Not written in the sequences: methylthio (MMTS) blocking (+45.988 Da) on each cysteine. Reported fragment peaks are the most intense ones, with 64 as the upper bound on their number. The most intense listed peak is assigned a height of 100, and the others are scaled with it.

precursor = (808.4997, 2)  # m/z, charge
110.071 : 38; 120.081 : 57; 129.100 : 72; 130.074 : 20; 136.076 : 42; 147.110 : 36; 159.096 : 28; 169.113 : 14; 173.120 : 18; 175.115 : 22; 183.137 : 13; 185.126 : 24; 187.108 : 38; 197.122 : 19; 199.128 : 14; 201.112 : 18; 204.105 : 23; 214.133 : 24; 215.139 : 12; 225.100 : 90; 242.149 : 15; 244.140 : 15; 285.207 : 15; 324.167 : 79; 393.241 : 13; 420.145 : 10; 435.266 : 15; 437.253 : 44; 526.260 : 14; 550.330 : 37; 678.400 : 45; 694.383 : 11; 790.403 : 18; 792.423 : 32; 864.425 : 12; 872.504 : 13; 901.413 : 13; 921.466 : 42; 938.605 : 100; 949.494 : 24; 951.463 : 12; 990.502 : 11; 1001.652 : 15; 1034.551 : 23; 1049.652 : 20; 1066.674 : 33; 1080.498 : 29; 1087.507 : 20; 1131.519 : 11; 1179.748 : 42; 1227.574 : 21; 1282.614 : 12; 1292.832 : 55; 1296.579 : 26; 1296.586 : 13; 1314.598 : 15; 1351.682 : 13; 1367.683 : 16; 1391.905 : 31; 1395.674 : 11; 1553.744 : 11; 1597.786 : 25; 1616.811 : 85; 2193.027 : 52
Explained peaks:
ion	m/z
Imm-H	110.071
y1	147.110
b2	225.100
internal GIA	242.149
b3	324.167
b4	437.253
b5	550.330
b6	678.400
y9	938.605
y10-NH3	1049.652
y10	1066.674
y11	1179.748
y12	1292.832
y13	1391.905
Sequence: SHVLLQPQVILGIAK
Probability correct: 0.90
Mods: none | Formula: C75H130N20O19 | Calculated monoisotopic mass: 1614.9821 Da | Precursor mass error: +1.7 ppm | Intensity explained: 37% | Bond coverage: 6 of 14 | Source protein: Serum albumin 2-like (alb2, A0AAD8GJV6) | Location: 170-184 | Order taken from the database: S1-H2, P7-A14

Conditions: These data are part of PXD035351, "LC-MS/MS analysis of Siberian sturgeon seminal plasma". The sample was prepared from Acipenser baerii. Conditions of this sample: material: seminal plasma; treatment: LH-RH injection. Proteins were cut into peptides with trypsin. MS instrument: Orbitrap Exploris 480.